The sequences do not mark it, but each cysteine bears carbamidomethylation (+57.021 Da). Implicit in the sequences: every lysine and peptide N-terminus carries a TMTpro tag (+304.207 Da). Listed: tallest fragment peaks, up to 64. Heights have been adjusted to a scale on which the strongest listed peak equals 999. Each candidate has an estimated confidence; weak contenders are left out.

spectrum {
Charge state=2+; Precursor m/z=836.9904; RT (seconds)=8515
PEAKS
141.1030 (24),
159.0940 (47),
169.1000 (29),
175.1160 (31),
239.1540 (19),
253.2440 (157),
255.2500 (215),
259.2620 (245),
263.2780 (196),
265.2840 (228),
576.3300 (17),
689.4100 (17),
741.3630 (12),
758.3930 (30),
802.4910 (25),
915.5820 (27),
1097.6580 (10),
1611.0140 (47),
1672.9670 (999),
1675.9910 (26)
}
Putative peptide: AAELLLPAASAWR [high]
Modified residues: only the fixed ones
Chemical formula: C71[13C]7H126N18[15N]2O20
Monoisotopic mass: 1671.9633 Da
Bonds covered: 5 of 12
Order not shown by the fragments: A1-E3, P7-W12
Fragment ions: precursor 1672.9670; immonium W 159.0940; y1 175.1160; y7 758.3930; b6 915.5820; b5 802.4910; b3 576.3300; b4 689.4100; y7-NH3 741.3630; y10 1097.6580

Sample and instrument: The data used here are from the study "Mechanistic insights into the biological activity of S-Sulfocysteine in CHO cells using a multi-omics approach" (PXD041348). organism=Cricetulus griseus. Cleavage enzyme: trypsin. Source instrument: timsTOF Pro.